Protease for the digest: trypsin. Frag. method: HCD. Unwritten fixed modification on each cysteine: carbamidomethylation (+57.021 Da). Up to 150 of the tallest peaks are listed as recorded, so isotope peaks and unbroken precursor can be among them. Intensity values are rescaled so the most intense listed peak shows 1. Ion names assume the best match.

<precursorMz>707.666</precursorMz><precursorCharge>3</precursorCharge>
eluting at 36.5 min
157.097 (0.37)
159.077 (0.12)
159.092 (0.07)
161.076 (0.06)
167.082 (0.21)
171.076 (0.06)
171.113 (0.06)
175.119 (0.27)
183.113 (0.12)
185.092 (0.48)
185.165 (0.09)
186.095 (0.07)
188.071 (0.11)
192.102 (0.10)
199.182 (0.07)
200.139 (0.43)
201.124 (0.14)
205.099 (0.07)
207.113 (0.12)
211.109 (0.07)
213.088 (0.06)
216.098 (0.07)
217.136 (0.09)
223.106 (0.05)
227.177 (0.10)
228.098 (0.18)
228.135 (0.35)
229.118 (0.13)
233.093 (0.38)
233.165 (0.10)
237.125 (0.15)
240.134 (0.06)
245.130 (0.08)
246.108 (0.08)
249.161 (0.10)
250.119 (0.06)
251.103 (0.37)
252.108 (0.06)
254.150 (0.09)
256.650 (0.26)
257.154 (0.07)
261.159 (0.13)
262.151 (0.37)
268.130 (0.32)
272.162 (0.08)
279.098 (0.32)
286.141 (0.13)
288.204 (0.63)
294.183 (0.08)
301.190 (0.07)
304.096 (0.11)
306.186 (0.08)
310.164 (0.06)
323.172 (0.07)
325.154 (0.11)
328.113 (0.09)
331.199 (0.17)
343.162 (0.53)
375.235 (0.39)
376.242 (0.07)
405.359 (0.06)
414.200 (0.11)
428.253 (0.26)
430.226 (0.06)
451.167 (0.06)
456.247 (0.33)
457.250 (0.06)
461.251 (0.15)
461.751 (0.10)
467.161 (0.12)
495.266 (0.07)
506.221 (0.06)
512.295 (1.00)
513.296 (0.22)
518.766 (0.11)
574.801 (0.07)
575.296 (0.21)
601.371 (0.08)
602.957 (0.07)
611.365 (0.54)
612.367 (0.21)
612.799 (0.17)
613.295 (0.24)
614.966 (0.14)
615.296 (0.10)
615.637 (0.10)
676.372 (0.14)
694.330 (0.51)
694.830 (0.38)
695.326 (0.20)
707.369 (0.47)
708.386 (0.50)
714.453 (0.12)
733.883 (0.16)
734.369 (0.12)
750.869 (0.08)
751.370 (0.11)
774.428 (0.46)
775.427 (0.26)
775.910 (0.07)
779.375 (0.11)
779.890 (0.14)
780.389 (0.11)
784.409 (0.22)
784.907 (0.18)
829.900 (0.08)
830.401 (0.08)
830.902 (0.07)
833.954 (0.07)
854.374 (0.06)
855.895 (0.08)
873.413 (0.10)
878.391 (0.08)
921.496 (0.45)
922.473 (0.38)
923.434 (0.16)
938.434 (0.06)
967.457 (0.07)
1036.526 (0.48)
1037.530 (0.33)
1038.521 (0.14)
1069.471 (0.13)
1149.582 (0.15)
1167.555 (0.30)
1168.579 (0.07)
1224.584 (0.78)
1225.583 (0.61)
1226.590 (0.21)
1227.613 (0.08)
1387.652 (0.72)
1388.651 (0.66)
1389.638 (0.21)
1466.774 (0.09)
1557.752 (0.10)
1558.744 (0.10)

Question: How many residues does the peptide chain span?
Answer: Residues: 18.

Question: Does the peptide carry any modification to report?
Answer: No, nothing to report.

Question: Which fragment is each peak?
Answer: y1 175.12, y2 262.15, y3 375.24, y4 512.30, y4 2+ 256.65, y5 611.37, y5 2+ 306.19, y6 774.43, y7 921.50, y7 2+ 461.25, y8 1036.53, y8 2+ 518.77, y9 1167.56, y10 1224.58, y10 2+ 612.80, y11 1387.65, y11 2+ 694.33, y12 2+ 750.87, y13 1557.75, y13 2+ 779.38, y14 2+ 829.90, y15 2+ 873.41, y16 3+ 614.97, b2 279.10, y4-NH3 495.27, a2 251.10, int(PS-CO) 157.10, int(TG) 159.08, int(PS-H2O) 167.08, int(GI) 171.11, int(LS-H2O) 183.11, int(PS) 185.09, int(LS) 201.12, int(DP) 213.09, int(STG-H2O) 228.10, int(STG) 246.11, int(TGI-H2O) 254.15, int(PST-H2O) 268.13, int(TGI) 272.16, int(PST) 286.14, int(GMD) 304.10, int(PSTG) 343.16, int(GMDF) 451.17, int(PSTGI) 456.25, int(YGMD) 467.16, int(PS) M+1 186.10, a2 M+1 252.11, y4 2+ M+1 257.15, y3 M+1 376.24, int(PSTGI) M+1 457.25, y7 2+ M+1 461.75, y4 M+1 513.30, y5 M+1 612.37, y10 2+ M+1 613.30, y16 3+ M+1 615.30, y11 2+ M+1 694.83, y11 2+ M+2 695.33, y12 2+ M+1 751.37, y6 M+1 775.43, y14 2+ M+1 830.40, y14 2+ M+2 830.90, y8 M+1 1037.53, y10 M+1 1225.58, y10 M+2 1226.59, y11 M+1 1388.65, y13 M+1 1558.74

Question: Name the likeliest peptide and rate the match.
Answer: YDPSTGIYGMDFYVHLSR
Certainty: 0.99
Close rivals: none